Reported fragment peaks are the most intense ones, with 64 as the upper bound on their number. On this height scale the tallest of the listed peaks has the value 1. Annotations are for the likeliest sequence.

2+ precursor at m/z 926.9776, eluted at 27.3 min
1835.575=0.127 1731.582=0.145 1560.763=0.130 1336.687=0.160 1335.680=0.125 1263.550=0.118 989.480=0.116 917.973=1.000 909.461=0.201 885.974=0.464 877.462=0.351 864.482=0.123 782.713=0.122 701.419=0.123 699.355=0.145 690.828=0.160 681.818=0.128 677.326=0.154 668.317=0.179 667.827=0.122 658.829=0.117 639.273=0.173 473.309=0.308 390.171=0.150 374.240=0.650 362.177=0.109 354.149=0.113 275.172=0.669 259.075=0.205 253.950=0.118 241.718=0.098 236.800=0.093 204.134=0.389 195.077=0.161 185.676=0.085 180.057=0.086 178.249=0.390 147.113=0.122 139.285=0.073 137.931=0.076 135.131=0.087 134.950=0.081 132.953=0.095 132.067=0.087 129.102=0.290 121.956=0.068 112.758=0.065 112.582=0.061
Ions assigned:
y1 147.113
y2 204.134
y3 275.172
y4 374.240
y5 473.309
y7 701.419
y8 864.482
y12 1335.680
b3 390.171
b8 989.480
b11++ 690.828
y1-H2O 129.102
b2-H2O 259.075
b11-H2O++ 681.818
b13-H2O 1560.763
a3 362.177
precursor-H2O++ 917.973
y12 isotope 1336.687
Ranking:
  [Acetyl]-M[Oxidation]SIKDNNKYEVVVAGK 85%
  something unlisted 15%
Theoretical neutral mass: 1851.9400 Da
Intensity explained: 54%
Bonds covered: 9 of 15
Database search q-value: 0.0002
Neutral mass: 1851.941 Da
Residues whose order the peaks leave open: M1-I3, D5-K8, E10-V11

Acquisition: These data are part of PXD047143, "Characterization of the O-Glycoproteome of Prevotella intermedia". The sample under study is from Prevotella intermedia ATCC 25611 = DSM 20706. Conditions of this sample: strain: ATCC 25611. Proteolysis was carried out with trypsin. Instrument = Orbitrap Fusion Lumos.